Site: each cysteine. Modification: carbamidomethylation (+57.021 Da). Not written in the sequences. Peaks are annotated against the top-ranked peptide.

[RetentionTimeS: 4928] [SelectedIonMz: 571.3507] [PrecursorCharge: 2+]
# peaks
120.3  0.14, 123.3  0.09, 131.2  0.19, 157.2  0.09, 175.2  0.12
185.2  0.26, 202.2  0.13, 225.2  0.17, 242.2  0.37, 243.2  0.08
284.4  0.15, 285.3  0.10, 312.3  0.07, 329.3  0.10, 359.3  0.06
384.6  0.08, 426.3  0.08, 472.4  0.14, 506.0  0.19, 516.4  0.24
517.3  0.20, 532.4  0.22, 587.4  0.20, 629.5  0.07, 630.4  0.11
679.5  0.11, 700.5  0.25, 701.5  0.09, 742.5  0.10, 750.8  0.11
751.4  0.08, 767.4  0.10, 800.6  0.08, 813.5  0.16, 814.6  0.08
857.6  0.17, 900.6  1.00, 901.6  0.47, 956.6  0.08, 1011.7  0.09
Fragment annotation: 157.2 [y1-H2O], 175.2 [y1], 225.2 [b2-NH3], 242.2 [b2], 312.3 [b3-NH3], 329.3 [b3], 359.3 [y3], 472.4 [y4], 506.0 [y9-H2O++], 587.4 [y5], 700.5 [y6], 701.5 [y6 isotope], 813.5 [y7], 814.6 [y7 isotope], 900.6 [y8], 901.6 [y8 isotope], 1011.7 [y9-NH3]
Match: LQSLLDLALR
Probability: 99%
Elemental formula: C51H92N14O15
Explained intensity: 55%
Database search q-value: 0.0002
Neutral mass: 1140.687 Da
Residues the ladder does not order: L1-Q2, A8-L9

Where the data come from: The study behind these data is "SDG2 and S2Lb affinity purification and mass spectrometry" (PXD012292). The sample is from Arabidopsis thaliana. Affinity purification-mass spectrometry was used to identify proteins interacting with the Arabidopsis histone H3K4 methyltransferase SDG2 and the COMPASS-like subunit S2Lb. Immunoprecipitates from myc-SDG2 and S2Lb-GFP expressing seedlings were compared with wild-type seedling controls across biological replicates. Recorded for this sample: material: seedlings; time: 10 days old. The peptides result from digestion with trypsin. Instrument used: Orbitrap Fusion. Fragment masses are of low resolution, good to about 0.5 m/z.